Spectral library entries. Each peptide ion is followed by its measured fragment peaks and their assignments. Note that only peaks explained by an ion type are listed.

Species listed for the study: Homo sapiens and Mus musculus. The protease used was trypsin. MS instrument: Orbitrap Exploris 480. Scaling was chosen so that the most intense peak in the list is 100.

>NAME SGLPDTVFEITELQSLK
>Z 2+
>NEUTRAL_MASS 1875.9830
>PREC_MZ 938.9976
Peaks
* 129.102[4] <y1-H2O>
* 130.086[3] <y1-NH3>
* 145.061[3] <b2>
* 147.113[9] <y1>
* 173.128[4] <int(TV-CO)>
* 185.092[8] <int(PD-CO)>
* 201.123[4] <int(TV)>
* 213.087[38] <int(PD)>
* 217.081[3] <int(DT)>
* 231.097[4] <int(TE)>
* 258.144[8] <b3>
* 260.197[4] <y2>
* 277.118[5] <int(FE)>
* 296.124[36] <int(PDT-H2O)>
* 314.134[56] <int(PDT)>
* 344.181[5] <int(EIT)>
* 347.229[15] <y3>
* 413.203[17] <int(PDTV)>
* 457.276[5] <y4-H2O>
* 458.260[6] <y4-NH3>
* 472.239[3] <int(TELQ)>
* 475.287[15] <y4>
* 543.276[5] <a6>
* 553.260[4] <b6-H2O>
* 560.271[6] <int(PDTVF)>
* 571.269[3] <b6>
* 588.371[19] <y5>
* 642.347[6] <a7>
* 652.329[6] <b7-H2O>
* 670.342[4] <b7>
* 689.313[14] <int(PDTVFE)>
* 717.414[13] <y6>
* 810.429[7] <y14^2>
* 818.461[41] <y7>
* 931.545[33] <y8>
* 1042.575[4] <y9-H2O>
* 1060.587[42] <y9>
* 1189.644[3] <y10-H2O>
* 1207.656[100] <y10>
* 1306.725[23] <y11>
* 1407.772[15] <y12>
* 1522.802[13] <y13>
* 1619.852[19] <y14>
$$$$
How sure: near certain

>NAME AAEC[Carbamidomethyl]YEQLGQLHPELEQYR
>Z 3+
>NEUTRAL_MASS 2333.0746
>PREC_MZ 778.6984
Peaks
* 133.042[13] <imm(C(cam))>
* 136.075[20] <imm(Y)>
* 143.081[35] <b2>
* 173.091[4] <int(AE-CO)>
* 175.118[10] <y1>
* 186.087[5] <int(GQ)>
* 201.086[7] <int(AE)>
* 251.149[4] <int(LH)>
* 258.108[4] <int(EQ)>
* 272.070[7] <int(EC[Carbamidomethyl]-H2O)>
* 272.123[10] <b3>
* 290.080[10] <int(EC[Carbamidomethyl])>
* 293.112[8] <int(YE)>
* 296.105[13] <int(C[Carbamidomethyl]Y-CO)>
* 299.171[7] <int(QLG)>
* 324.101[6] <int(C[Carbamidomethyl]Y)>
* 361.118[4] <int(AEC[Carbamidomethyl])>
* 410.202[4] <y6-H2O^2>
* 421.170[6] <int(YEQ)>
* 432.154[4] <b4>
* 435.132[5] <int(EC[Carbamidomethyl]Y-H2O)>
* 436.230[6] <int(GQLH)>
* 453.143[7] <int(EC[Carbamidomethyl]Y)>
* 466.239[6] <y3>
* 467.733[4] <y7^2>
* 527.257[5] <y8-H2O^2>
* 536.263[8] <y8^2>
* 595.281[4] <y4>
* 685.345[17] <y11^2>
* 708.366[9] <y5>
* 741.887[11] <y12^2>
* 742.389[11] <y12^2 13C>
* 796.908[5] <y13-H2O^2>
* 797.404[16] <y13-NH3^2>
* 805.914[5] <y13^2>
* 806.415[9] <y13^2 13C>
* 837.405[4] <y6>
* 861.430[6] <y14-H2O^2>
* 870.437[11] <y14^2>
* 917.434[3] <y7-NH3>
* 934.459[100] <y7>
* 951.969[9] <y15^2>
* 952.469[13] <y15^2 13C>
* 1031.984[4] <y16^2>
* 1032.485[6] <y16^2 13C>
* 1071.518[29] <y8>
* 1184.603[10] <y9>
* 1312.663[2] <y10>
* 1369.683[13] <y11>
* 1482.763[5] <y12>
$$$$
How sure: near certain